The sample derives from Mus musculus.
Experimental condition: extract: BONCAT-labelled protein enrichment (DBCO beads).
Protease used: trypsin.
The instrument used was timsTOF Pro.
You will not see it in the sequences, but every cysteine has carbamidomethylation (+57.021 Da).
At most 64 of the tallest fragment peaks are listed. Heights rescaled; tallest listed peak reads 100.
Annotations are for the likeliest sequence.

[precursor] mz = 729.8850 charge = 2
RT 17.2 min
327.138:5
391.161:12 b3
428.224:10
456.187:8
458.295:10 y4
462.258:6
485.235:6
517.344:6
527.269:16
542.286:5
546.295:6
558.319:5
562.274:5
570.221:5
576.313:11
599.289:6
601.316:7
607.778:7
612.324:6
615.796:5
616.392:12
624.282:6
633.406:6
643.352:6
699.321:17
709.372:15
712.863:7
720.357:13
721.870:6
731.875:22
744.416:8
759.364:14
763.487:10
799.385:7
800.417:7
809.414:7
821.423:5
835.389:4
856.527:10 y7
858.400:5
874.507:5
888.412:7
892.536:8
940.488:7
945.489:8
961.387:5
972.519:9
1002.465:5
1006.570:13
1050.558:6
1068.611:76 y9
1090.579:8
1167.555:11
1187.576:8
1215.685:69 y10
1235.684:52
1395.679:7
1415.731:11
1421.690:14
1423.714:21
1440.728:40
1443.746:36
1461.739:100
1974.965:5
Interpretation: NEFPDERIPTLK
Confidence in the match: 0.90
Calculated monoisotopic mass: 1457.7514 Da; Error: +2.7 ppm; Backbone bonds with an ion: 4 of 11; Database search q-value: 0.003; Measured neutral mass: 1457.755 Da